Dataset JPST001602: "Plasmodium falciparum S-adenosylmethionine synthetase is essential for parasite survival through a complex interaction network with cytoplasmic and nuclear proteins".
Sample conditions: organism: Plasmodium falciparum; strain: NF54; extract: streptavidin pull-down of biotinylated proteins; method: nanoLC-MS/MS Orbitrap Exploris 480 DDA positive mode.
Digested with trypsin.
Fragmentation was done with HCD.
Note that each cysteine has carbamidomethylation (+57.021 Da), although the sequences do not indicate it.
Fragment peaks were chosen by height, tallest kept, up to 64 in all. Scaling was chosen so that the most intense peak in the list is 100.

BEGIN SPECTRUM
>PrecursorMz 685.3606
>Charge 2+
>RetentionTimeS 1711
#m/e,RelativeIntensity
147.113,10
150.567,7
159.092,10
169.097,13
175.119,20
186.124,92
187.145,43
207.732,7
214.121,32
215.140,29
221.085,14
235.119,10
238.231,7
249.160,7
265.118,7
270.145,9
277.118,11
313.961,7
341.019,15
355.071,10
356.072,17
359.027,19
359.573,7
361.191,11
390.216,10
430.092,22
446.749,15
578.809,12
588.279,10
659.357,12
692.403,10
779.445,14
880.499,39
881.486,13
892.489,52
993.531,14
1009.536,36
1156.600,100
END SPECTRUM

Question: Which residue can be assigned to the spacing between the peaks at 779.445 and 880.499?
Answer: Observed 101.054, residue mass 101.048, matched to threonine (T).

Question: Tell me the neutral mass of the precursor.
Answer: Using (m/z − 1.00728) × 2, the mass is 1368.707 Da.

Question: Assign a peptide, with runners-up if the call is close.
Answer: NVFETSFELKR
Est. probability: 99%
Other candidates: nothing close

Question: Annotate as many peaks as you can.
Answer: 175.119 [y1+ +R], 692.403 [y5+], 779.445 [y6+ +S], 880.499 [y7+ +T], 1009.536 [y8+ +E], 1156.600 [y9+ +F], 578.809 [y9++], 214.121 [b2+ +NV], 361.191 [b3+ +F], 186.124 [a2+], 277.118 [int(FE)]

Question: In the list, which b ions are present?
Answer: b2 and b3.

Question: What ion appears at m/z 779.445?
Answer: m/z 779.445 = y6+; the last 6 residues (SFELKR), charge 1+.